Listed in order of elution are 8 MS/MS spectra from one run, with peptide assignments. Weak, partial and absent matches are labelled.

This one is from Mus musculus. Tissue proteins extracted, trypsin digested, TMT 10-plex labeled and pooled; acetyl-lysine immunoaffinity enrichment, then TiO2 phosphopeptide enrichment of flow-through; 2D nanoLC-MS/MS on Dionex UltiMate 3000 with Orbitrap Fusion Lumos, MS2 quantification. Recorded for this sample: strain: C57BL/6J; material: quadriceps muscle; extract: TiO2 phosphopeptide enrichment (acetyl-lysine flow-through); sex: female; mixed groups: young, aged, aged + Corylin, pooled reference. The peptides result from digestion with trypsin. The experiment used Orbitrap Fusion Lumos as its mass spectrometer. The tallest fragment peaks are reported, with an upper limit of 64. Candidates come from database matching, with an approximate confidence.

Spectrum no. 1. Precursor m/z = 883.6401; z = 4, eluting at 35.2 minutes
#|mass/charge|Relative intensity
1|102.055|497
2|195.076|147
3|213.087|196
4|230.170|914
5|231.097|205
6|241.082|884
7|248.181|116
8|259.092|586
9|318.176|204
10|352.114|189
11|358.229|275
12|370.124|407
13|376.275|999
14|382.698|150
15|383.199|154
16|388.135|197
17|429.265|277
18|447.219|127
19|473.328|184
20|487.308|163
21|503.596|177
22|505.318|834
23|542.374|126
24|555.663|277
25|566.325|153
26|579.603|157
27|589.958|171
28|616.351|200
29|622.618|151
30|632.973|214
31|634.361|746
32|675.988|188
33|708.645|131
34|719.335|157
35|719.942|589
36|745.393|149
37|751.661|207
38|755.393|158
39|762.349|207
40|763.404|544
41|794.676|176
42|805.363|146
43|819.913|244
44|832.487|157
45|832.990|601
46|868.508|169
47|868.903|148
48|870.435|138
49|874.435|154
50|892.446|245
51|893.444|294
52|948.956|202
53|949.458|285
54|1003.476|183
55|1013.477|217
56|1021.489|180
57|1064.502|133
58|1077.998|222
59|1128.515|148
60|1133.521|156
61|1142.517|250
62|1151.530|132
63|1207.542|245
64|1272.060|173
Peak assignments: 376.275 [y(1) +K[TMT6plex]] | 505.318 [y(2) +E] | 634.361 [y(3) +E] | 763.404 [y(4) +E] | 892.446 [y(5) +E] | 1021.489 [y(6) +E] | 358.229 [b(1) +[TMT6plex]-Q] | 429.265 [b(2) +A] | 566.325 [b(3) +H] | 487.308 [y(2)-H2O] | 616.351 [y(3)-H2O] | 745.393 [y(4)-H2O] | 874.435 [y(5)-H2O] | 1003.476 [y(6)-H2O] | 318.176 [b(4)-H3PO4^2] | 382.698 [b(5)-H3PO4^2] | 447.219 [b(6)-H3PO4^2] | 370.124 [int EEE-H2O] | 388.135 [int EEE] | 102.055 [Imm-E] | 230.170 [whole tag] | 383.199 [b(5)-H3PO4^2 isotope] | 893.444 [y(5) isotope]
Rank 1: [TMT6plex]-QAHS[Phospho]EEEK[TMT6plex]EEEEEEEEEEEEEK[TMT6plex] as its M+1 isotope
Certainty: confident, 99%
PTMs: a TMT 6/10/11-plex tag on the N-terminus, phosphorylation on S4, a TMT 6/10/11-plex tag on K8 and a TMT 6/10/11-plex tag on K22
Monoisotopic mass: 3529.5237 Da
Bonds covered: 9 of 21
Order not fixed by the main ion series: S4-E16

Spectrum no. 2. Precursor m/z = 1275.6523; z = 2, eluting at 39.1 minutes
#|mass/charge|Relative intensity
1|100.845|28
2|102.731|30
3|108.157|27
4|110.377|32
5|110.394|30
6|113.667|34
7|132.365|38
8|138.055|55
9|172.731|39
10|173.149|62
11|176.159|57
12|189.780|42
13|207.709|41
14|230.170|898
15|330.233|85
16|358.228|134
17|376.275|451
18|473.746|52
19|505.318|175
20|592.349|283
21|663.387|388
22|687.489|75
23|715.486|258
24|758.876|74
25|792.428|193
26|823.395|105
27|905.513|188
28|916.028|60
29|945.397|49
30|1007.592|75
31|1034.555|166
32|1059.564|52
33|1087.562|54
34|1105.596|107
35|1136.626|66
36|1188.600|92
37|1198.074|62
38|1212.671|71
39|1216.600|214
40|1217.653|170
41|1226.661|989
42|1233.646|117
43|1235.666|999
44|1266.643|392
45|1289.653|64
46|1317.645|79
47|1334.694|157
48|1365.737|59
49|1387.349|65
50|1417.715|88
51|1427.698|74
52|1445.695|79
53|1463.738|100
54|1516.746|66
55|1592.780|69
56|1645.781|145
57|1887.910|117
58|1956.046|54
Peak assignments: 376.275 [y(1) +K[TMT6plex]] | 505.318 [y(2) +Q[Deamidated]] | 592.349 [y(3) +S] | 663.387 [y(4) +A] | 792.428 [y(5) +E] | 905.513 [y(6) +L] | 1034.555 [y(7) +E] | 1105.596 [y(8) +A] | 1233.646 [y(9) +Q] | 1334.694 [y(10) +T] | 1463.738 [y(11) +E] | 1592.780 [y(12) +E] | 358.228 [b(1) +[TMT6plex]-Q] | 715.486 [b(2) +K[TMT6plex]] | 1087.562 [b(4) +Y[Phospho]E] | 1216.600 [b(5) +E] | 1317.645 [b(6) +T] | 1445.695 [b(7) +Q] | 1516.746 [b(8) +A] | 758.876 [b(8)^2] | 1645.781 [b(9) +E] | 823.395 [b(9)^2] | 1887.910 [b(11) +LE] | 1427.698 [b(7)-H2O] | 330.233 [a(1)] | 687.489 [a(2)] | 1059.564 [a(4)] | 1188.600 [a(5)] | 1289.653 [a(6)] | 1417.715 [a(7)] | 1226.661 [prec-H3PO4^2] | 1266.643 [prec-H2O^2] | 230.170 [whole tag]
Rank 1: [TMT6plex]-QK[TMT6plex]Y[Phospho]EETQAELEASQ[Deamidated]K[TMT6plex]
Certainty: probable, 90%
PTMs: a TMT 6/10/11-plex tag on the N-terminus, a TMT 6/10/11-plex tag on K2, phosphorylation on Y3, deamidation on Q14 and a TMT 6/10/11-plex tag on K15
Monoisotopic mass: 2549.2871 Da
Bonds covered: 14 of 14
Order not fixed by the main ion series: none

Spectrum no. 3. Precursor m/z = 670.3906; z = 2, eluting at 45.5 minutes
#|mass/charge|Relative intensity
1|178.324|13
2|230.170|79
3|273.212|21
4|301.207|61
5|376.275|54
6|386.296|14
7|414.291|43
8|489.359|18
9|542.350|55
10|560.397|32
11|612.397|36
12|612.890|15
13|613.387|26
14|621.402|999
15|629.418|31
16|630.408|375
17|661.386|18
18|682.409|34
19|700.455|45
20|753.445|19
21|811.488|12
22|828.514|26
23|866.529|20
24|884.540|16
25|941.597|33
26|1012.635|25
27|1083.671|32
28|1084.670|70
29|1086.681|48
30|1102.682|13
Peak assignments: 376.275 [y(1) +K[TMT6plex]] | 489.359 [y(2) +L] | 560.397 [y(3) +A] | 301.207 [b(1) +[TMT6plex]-A] | 414.291 [b(2) +L] | 542.350 [b(3) +Q] | 613.387 [b(4) +A] | 629.418 [y(4)-H3PO4] | 700.455 [y(5)-H3PO4] | 828.514 [y(6)-H3PO4] | 941.597 [y(7)-H3PO4] | 682.409 [b(5)-H3PO4] | 753.445 [b(6)-H3PO4] | 866.529 [b(7)-H3PO4] | 273.212 [a(1)] | 386.296 [a(2)] | 621.402 [prec-H3PO4^2] | 661.386 [prec-H2O^2] | 230.170 [whole tag]
Rank 1: [TMT6plex]-ALQAS[Phospho]ALK[TMT6plex]
Certainty: confident, 99%
PTMs: a TMT 6/10/11-plex tag on the N-terminus, phosphorylation on S5 and a TMT 6/10/11-plex tag on K8
Monoisotopic mass: 1338.7678 Da
Bonds covered: 7 of 7
Order not fixed by the main ion series: none

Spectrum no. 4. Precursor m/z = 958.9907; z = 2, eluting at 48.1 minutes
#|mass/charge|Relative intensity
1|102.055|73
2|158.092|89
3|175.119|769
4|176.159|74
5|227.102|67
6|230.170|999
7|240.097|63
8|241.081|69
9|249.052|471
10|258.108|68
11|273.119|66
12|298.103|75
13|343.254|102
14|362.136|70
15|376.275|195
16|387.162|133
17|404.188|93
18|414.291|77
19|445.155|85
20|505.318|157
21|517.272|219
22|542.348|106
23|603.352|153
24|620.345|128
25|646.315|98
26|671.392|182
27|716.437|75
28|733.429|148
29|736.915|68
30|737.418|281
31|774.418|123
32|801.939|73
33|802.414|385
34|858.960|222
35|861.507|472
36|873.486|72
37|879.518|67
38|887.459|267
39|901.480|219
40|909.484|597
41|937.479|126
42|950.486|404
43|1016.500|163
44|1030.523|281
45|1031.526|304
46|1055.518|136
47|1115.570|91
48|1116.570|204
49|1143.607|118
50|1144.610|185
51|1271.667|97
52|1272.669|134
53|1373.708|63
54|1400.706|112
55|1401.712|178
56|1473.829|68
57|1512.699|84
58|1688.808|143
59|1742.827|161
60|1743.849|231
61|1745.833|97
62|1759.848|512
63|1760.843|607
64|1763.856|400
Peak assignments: 175.119 [y(1) +R] | 404.188 [y(3) +ND] | 517.272 [y(4) +L] | 646.315 [y(5) +E] | 887.459 [y(7) +LQ] | 1016.500 [y(8) +E] | 1115.570 [y(9) +V] | 802.414 [b(4)] | 901.480 [b(5) +V] | 1030.523 [b(6) +E] | 1143.607 [b(7) +L] | 1271.667 [b(8) +Q] | 1400.706 [b(9) +E] | 158.092 [y(1)-NH3] | 273.119 [y(2)-NH3] | 387.162 [y(3)-NH3] | 774.418 [a(4)] | 873.486 [a(5)] | 102.055 [Imm-E] | 230.170 [whole tag] | 1031.526 [b(6) isotope] | 1272.669 [b(8) isotope] | 1401.712 [b(9) isotope]
Rank 1: [TMT6plex]-TNEK[Succinyl]VELQELNDR
Certainty: probable, 90%
PTMs: a TMT 6/10/11-plex tag on the N-terminus and succinylation on K4
Monoisotopic mass: 1915.9690 Da
Bonds covered: 8 of 12
Order not fixed by the main ion series: T1-K4, N11-D12

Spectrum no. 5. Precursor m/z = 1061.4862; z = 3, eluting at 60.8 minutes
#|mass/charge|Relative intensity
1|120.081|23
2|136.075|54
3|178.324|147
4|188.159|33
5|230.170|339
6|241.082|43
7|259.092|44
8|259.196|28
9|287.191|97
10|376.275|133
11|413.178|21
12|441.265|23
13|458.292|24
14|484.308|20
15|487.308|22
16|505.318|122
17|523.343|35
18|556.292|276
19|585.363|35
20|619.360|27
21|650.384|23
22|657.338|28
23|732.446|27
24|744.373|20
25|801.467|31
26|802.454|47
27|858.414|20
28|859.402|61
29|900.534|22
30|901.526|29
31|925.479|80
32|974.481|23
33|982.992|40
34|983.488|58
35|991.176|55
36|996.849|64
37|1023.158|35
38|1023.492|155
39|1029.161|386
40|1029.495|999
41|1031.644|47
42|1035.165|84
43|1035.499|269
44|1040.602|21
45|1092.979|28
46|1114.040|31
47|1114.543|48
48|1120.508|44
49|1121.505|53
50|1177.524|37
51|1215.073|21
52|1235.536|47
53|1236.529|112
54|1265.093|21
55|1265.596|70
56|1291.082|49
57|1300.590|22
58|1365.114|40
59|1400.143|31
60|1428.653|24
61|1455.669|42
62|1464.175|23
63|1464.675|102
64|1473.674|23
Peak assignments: 376.275 [y(1) +K[TMT6plex]] | 505.318 [y(2) +E] | 619.360 [y(3) +N] | 732.446 [y(4) +I] | 287.191 [b(1) +[TMT6plex]-G] | 441.265 [b(3) +PG] | 556.292 [b(4) +D] | 657.338 [b(5) +T] | 744.373 [b(6) +S] | 858.414 [b(7) +N] | 1120.508 [b(9) +FD] | 1235.536 [b(10) +D] | 487.308 [y(2)-H2O] | 801.467 [y(5)-H3PO4] | 900.534 [y(6)-H3PO4] | 585.363 [y(8)-H3PO4^2] | 259.196 [a(1)] | 120.081 [Imm-F] | 136.075 [Imm-Y] | 230.170 [whole tag] | 1121.505 [b(9) isotope]
Rank 1: [TMT6plex]-GPGDTSNFDDYEEEEIRVS[Phospho]INEK[TMT6plex] as its M+1 isotope
Certainty: confident, 98%
PTMs: a TMT 6/10/11-plex tag on the N-terminus, phosphorylation on S19 and a TMT 6/10/11-plex tag on K23
Monoisotopic mass: 3180.4542 Da
Bonds covered: 12 of 22
Order not fixed by the main ion series: P2-G3, F8-D9, Y11-S19

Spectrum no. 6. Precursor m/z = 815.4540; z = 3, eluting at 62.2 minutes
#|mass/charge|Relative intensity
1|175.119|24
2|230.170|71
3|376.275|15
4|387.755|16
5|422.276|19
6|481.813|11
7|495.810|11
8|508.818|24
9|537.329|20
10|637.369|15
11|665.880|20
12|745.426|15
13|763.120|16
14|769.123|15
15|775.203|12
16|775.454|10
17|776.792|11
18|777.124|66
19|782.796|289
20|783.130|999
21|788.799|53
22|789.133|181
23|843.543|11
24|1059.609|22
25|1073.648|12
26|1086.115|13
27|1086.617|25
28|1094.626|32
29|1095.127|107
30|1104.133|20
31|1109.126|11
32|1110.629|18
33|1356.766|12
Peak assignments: 175.119 [y(1) +R] | 387.755 [y(4)^2 +ELK[TMT6plex]] | 508.818 [y(6)^2 +IE] | 637.369 [y(8)^2 +QQ[Deamidated]] | 843.543 [b(4)] | 422.276 [b(4)^2] | 495.810 [b(5)^2 +F] | 1356.766 [y(9)-H3PO4] | 1073.648 [b(6)-H3PO4] | 537.329 [b(6)-H3PO4^2] | 665.880 [b(8)-H3PO4^2] | 782.796 [prec-H3PO4^3] | 230.170 [whole tag]
Rank 1: [TMT6plex]-GK[TMT6plex]QAFT[Phospho]QQ[Deamidated]IEELK[TMT6plex]R
Certainty: possible, 50%
Not ruled out: [TMT6plex]-GK[TMT6plex]QAFT[Phospho]Q[Deamidated]QIEELK[TMT6plex]R - possible, 40%; other - unlikely, 10%

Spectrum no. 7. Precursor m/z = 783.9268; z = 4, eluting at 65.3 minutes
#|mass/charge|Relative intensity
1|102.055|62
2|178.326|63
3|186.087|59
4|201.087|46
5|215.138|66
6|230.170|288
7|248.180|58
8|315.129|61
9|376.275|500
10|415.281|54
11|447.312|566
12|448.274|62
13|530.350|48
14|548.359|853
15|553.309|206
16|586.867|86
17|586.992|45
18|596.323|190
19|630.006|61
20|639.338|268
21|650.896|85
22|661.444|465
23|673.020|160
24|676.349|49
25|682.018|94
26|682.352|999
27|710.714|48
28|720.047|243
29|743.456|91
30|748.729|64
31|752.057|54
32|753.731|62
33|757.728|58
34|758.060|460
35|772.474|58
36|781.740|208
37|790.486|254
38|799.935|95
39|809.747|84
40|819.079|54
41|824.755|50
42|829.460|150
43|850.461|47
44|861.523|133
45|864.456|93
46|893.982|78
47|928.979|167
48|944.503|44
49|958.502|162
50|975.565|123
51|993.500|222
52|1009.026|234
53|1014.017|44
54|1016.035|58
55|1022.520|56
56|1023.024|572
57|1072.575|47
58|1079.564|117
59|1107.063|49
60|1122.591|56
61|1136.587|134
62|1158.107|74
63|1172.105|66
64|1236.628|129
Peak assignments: 376.275 [y(1) +K[TMT6plex]] | 447.312 [y(2) +A] | 548.359 [y(3) +T] | 661.444 [y(4) +L] | 790.486 [y(5) +E] | 861.523 [y(6) +A] | 975.565 [y(7) +N] | 415.281 [b(3)^2 +[TMT6plex]-IK[TMT6plex]E] | 448.274 [b(7)^3] | 829.460 [b(10)^2 +AED] | 553.309 [b(10)^3] | 893.982 [b(11)^2 +E] | 596.323 [b(11)^3] | 958.502 [b(12)^2 +E] | 639.338 [b(12)^3] | 1023.024 [b(13)^2 +E] | 682.352 [b(13)^3] | 1079.564 [b(14)^2 +I] | 720.047 [b(14)^3] | 1136.587 [b(15)^2 +N] | 758.060 [b(15)^3] | 1172.105 [b(16)^2 +A] | 781.740 [b(16)^3] | 1236.628 [b(17)^2 +E] | 824.755 [b(17)^3] | 530.350 [y(3)-H2O] | 772.474 [y(5)-H2O] | 1014.017 [b(13)-H2O^2] | 186.087 [int NA] | 201.087 [int AE] | 215.138 [int LT] | 315.129 [int NAE] | 102.055 [Imm-E] | 230.170 [whole tag]
Rank 1: [TMT6plex]-IK[TMT6plex]EVT[Formyl]ERAEDEEEINAELTAK[TMT6plex]
Certainty: likely, 80%
Not ruled out: other - unlikely, 20%

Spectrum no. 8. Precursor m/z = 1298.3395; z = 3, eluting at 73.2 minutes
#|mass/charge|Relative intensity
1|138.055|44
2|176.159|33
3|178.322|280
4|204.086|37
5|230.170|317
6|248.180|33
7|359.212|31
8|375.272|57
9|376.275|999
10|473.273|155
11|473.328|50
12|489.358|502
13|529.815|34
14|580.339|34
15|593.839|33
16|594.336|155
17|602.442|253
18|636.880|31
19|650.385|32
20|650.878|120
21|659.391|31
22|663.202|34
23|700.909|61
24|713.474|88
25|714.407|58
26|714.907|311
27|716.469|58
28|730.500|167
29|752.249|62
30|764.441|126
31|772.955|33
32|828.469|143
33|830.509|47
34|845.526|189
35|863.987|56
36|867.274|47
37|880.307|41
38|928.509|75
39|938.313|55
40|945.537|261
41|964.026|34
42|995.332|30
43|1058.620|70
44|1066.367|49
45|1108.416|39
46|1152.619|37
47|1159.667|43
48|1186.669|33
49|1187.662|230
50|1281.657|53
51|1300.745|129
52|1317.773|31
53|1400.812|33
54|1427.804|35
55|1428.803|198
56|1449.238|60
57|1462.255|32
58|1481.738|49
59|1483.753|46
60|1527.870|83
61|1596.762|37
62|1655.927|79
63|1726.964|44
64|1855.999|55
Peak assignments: 376.275 [y(1) +K[TMT6plex]] | 489.358 [y(2) +I] | 602.442 [y(3) +L] | 730.500 [y(4) +Q] | 845.526 [y(5) +D] | 359.212 [b(1) +[TMT6plex]-E] | 716.469 [b(2) +K[TMT6plex]] | 830.509 [b(3) +N] | 945.537 [b(4) +D] | 473.273 [b(4)^2] | 1058.620 [b(5) +L] | 529.815 [b(5)^2] | 1187.662 [b(6) +Q[Deamidated]] | 594.336 [b(6)^2] | 1300.745 [b(7) +L] | 650.878 [b(7)^2] | 1428.803 [b(8) +Q] | 714.907 [b(8)^2] | 1527.870 [b(9) +V] | 764.441 [b(9)^2] | 1655.927 [b(10) +Q] | 828.469 [b(10)^2] | 1726.964 [b(11) +A] | 863.987 [b(11)^2] | 1855.999 [b(12) +E] | 928.509 [b(12)^2] | 964.026 [b(13)^2 +A] | 1449.238 [b(22)^2] | 713.474 [y(4)-NH3] | 1159.667 [a(6)] | 1400.812 [a(8)] | 230.170 [whole tag]
Rank 1: [TMT6plex]-EK[TMT6plex]NDLQ[Deamidated]LQVQAEAEGLADAEERC[Methylthio]DQLIK[TMT6plex] as its M+2 isotope
Certainty: probable, 90%
PTMs: a TMT 6/10/11-plex tag on the N-terminus, a TMT 6/10/11-plex tag on K2, deamidation on Q6, methylthio (MMTS) blocking on C23 and a TMT 6/10/11-plex tag on K28
Monoisotopic mass: 3890.0010 Da
Bonds covered: 19 of 27
Order not fixed by the main ion series: E14-R22